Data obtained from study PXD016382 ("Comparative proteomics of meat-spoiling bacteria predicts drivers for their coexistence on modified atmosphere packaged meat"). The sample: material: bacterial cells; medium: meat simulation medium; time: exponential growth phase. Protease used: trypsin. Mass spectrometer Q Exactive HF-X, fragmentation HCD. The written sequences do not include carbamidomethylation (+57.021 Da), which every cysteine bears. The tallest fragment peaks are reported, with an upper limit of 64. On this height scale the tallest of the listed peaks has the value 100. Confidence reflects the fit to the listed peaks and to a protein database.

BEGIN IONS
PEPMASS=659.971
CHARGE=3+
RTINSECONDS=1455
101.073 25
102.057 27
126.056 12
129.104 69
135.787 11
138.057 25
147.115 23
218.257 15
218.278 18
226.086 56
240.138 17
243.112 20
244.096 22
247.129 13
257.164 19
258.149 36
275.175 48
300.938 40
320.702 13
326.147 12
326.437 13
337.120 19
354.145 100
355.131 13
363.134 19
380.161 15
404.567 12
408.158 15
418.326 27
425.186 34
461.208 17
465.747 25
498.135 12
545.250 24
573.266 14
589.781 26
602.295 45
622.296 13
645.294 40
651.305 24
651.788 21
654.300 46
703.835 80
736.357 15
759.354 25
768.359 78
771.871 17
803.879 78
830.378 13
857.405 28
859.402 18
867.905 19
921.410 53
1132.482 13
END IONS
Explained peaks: 147.115 = y1; 275.175 = y2; 921.410 = y8; 461.208 = y8++; 589.781 = y10++; 654.300 = y11++; 703.835 = y12++; 768.359 = y13++; 803.879 = y14++; 867.905 = y15++; 244.096 = b2; 129.104 = y1-H2O; 257.164 = y2-H2O; 258.149 = y2-NH3; 645.294 = y11-H2O++; 736.357 = y13-CH4SO++; 759.354 = y13-H2O++; 859.402 = y15-NH3++; 226.086 = b2-H2O; 354.145 = b3-H2O; 355.131 = b3-NH3; 425.186 = b4-H2O; 102.057 = a1; 243.112 = internal NQ; 101.073 = imm. Q
Top candidate: ENQAEVEEKPM[+15.9949]SEADQK
Confidence in the match: 99%
Modifications: oxidation on M11 | Elemental formula: C79H128N22O35S | Calculated monoisotopic mass: 1976.8633 Da | Bonds covered: 9 of 16 | Protein match: DnaD domain protein (RAK27_15720, A0AAW9JZM0) | Neutral mass: 1976.891 Da | Residues whose order the peaks leave open: E1-N2, E8-K9, P10-D15